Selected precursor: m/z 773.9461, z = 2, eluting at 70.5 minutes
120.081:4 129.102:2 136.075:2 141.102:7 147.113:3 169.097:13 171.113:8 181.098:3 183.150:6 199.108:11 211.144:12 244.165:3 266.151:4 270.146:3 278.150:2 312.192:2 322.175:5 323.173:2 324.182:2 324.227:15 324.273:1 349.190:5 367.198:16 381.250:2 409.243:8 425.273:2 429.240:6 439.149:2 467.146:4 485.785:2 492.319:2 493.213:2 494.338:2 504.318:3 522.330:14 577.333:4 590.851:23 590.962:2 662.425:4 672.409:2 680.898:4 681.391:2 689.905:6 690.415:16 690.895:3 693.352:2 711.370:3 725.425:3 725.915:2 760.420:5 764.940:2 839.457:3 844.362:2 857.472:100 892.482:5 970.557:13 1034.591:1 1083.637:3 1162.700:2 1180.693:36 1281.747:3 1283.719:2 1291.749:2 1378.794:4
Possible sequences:
#1 PAPTPLLPPSATASVK (prob. 99%)
Formula: C71H119N17O21
Theoretical neutral mass: 1545.8766 Da
Error: +0.6 ppm
Source protein: KH domain-containing, RNA-binding, signal transduction-associated protein 1 (KHDRBS1, Q07666)
Species: Homo sapiens
Observed mass: 1545.878 Da
Termini: one end was not made by the enzyme
Annotated peaks:
120.081 4 unknown
129.102 2 y1-H2O
136.075 2 unknown
141.102 7 a2
147.113 3 y1
169.097 13 b2
171.113 8 int(PT-CO)
181.098 3 int(PT-H2O)
183.150 6 int(PL-CO)
199.108 11 int(PT)
211.144 12 int(PL)
244.165 3 unknown
266.151 4 b3
270.146 3 int(APT)
278.150 2 unknown
312.192 2 int(TPL)
322.175 5 unknown
323.173 2 unknown
324.182 2 unknown
324.227 15 int(PLL)
324.273 1 unknown
349.190 5 b4-H2O
367.198 16 b4
381.250 2 unknown
409.243 8 int(PTPL)
425.273 2 int(TPLL)
429.240 6 y9++
439.149 2 unknown
467.146 4 unknown
485.785 2 y10++
492.319 2 unknown
493.213 2 unknown
494.338 2 unknown
504.318 3 unknown
522.330 14 int(PTPLL)
577.333 4 b6
590.851 23 y12++
590.962 2 unknown
662.425 4 a7
672.409 2 b7-H2O
680.898 4 y14-H2O++
681.391 2 y14-NH3++
689.905 6 y14++
690.415 16 b7
690.895 3 unknown
693.352 2 unknown
711.370 3 unknown
725.425 3 y15++
725.915 2 unknown
760.420 5 y8
764.940 2 prec-H2O++
839.457 3 y9-H2O
844.362 2 unknown
857.472 100 y9
892.482 5 unknown
970.557 13 y10
1034.591 1 unknown
1083.637 3 y11
1162.700 2 unknown
1180.693 36 y12
1281.747 3 y13
1283.719 2 unknown
1291.749 2 unknown
1378.794 4 y14

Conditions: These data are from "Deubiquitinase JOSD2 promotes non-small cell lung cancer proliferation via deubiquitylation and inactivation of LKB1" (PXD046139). Biological source: Homo sapiens. Recorded for this sample: material: cell lysate affinity pull-down. enzyme=trypsin. Acquired on Q Exactive Plus with HCD.